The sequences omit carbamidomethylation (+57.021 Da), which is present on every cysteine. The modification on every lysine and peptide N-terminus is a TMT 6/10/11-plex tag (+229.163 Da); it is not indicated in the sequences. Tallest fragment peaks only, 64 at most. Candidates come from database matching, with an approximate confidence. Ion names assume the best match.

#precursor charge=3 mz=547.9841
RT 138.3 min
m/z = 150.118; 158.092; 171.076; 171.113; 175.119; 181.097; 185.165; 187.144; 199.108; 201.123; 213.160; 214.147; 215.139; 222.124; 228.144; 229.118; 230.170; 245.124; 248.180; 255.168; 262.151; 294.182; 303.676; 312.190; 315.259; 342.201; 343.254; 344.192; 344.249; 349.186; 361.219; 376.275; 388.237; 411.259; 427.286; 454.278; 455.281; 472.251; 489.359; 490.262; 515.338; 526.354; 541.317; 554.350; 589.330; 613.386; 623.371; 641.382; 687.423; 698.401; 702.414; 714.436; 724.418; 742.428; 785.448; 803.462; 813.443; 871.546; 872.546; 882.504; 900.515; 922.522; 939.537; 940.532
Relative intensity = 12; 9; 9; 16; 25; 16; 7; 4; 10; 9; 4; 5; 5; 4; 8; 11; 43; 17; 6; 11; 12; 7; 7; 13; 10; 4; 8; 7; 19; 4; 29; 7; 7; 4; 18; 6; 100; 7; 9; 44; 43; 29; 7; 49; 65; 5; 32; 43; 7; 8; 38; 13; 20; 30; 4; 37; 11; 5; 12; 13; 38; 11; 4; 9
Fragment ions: {"y1 +R": 175.119, "y2 +S": 262.151, "y3 +V": 361.219, "y4 +E": 490.262, "y5 +V": 589.330, "y6 +L": 702.414, "y7 +T": 803.462, "y8 +P": 900.515, "b2 +PQ": 455.281, "b3 +V": 554.350, "b4 +S": 641.382, "b5 +T": 742.428, "b7 +PT": 940.532, "y1-NH3": 158.092, "y2-NH3": 245.124, "y3-NH3": 344.192, "y4-H2O": 472.251, "y7-H2O": 785.448, "y8-H2O": 882.504, "b4-H2O": 623.371, "b5-H2O": 724.418, "b7-H2O": 922.522, "a2": 427.286, "a3": 526.354, "a4": 613.386, "a5": 714.436, "internal-TP-CO": 171.113, "internal-TP-H2O": 181.097, "internal-LV-CO": 185.165, "internal-TL-CO": 187.144, "internal-TP": 199.108, "internal-VE-CO": 201.123, "internal-LV": 213.160, "internal-TL": 215.139, "internal-VE": 229.118, "internal-PTL-H2O": 294.182, "internal-PTL": 312.190, "internal-LVE": 342.201, "internal-PTLV": 411.259, "tag ion": 230.170}
Peptide: PQVSTPTLVEVSR (prob. 0.99)
Mods: only the fixed ones
Formula: C69[13C]4H125N18[15N]O23
Calculated monoisotopic mass: 1640.9300 Da
Mass error: +0.3 ppm
Cleavages seen: 11 of 12
Cleavage: one end was not made by the enzyme
Residues the ladder does not order: P1-Q2

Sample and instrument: The biological material was derived from Homo sapiens. Sample details: material: lung tissue; clinical group: never-smoker lung adenocarcinoma without EGFR or ALK alteration; extract: tryptic peptides, high-pH reversed-phase fraction, global proteome; fraction: 17. The sample was digested using trypsin. Spectra were acquired by HCD fragmentation; the instrument was Q Exactive.